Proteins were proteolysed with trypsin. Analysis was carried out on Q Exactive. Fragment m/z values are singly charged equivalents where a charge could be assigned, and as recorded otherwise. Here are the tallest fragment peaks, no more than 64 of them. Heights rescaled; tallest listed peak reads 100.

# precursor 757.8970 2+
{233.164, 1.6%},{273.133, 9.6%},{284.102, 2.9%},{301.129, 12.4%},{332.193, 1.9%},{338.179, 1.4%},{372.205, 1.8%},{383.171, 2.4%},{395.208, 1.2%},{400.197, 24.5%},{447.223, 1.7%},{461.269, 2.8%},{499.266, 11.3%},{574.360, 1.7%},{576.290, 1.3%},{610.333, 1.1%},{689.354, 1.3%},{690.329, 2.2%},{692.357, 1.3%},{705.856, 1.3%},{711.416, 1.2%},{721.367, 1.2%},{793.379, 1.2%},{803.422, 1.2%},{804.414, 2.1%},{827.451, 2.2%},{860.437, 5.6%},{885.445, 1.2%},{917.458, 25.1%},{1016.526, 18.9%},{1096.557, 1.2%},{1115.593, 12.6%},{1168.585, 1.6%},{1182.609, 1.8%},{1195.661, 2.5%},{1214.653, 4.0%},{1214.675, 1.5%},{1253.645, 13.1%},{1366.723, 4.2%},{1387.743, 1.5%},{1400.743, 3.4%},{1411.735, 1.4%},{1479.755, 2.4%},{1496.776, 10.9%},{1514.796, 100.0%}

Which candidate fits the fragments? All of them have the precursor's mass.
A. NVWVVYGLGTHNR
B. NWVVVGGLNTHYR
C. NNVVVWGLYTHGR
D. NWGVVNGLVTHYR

It's B: NWVVVGGLNTHYR.

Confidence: high
Interpreted peaks: 917.458 y8; 400.197 b3; 1016.526 y9; 1115.593 y10; 301.129 b2; 499.266 b4; 273.133 a2; 860.437 y7; 1214.653 y11; 1400.743 y12; 284.102 b2-NH3; 383.171 b3-NH3; 690.329 y5; 372.205 a3; 338.179 y2; 576.290 y4; 692.357 y12-NH3^2; 803.422 y6